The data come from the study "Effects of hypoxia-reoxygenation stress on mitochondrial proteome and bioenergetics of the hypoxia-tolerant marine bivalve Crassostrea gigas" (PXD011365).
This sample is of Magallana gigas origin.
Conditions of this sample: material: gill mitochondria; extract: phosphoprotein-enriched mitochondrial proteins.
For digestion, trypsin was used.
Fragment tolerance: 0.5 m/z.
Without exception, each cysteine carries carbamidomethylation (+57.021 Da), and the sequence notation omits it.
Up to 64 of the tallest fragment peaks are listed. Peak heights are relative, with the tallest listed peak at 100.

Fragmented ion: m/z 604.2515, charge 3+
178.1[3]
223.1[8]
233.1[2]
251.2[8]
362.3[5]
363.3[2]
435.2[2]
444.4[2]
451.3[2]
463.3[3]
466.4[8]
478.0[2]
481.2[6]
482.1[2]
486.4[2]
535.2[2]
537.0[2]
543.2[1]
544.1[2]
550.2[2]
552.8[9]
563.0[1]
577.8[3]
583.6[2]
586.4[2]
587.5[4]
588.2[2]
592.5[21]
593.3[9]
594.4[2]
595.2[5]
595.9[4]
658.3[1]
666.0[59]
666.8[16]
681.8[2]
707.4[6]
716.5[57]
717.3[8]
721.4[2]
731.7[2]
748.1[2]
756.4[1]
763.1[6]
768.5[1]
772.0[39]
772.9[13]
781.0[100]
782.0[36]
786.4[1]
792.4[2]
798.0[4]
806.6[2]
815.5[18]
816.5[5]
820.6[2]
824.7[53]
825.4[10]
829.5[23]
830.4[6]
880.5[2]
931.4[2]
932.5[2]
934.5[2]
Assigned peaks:
a2+ 223.1
b2+ 251.2
b3-H2O+ 362.3
b4-H2O+ 463.3
b4+ 481.2
b4+ isotope 482.1
y8++ 552.8
y4+ 592.5
y10++ 666.0
b6+ 707.4
y11++ 716.5
y12-H2O++ 772.0
y12++ 781.0
y13-H2O++ 815.5
y13++ 824.7
Sequence: YSETPEDHMECVWK
Probability correct: 99%
Chemical formula: C78H111N19O27S2
Mass error: -0.6 ppm
Share of listed intensity explained: 64%
Bonds covered: 6 of 13
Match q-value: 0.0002
Stretches of unproven order: P5-E6, D7-E10, C11-K14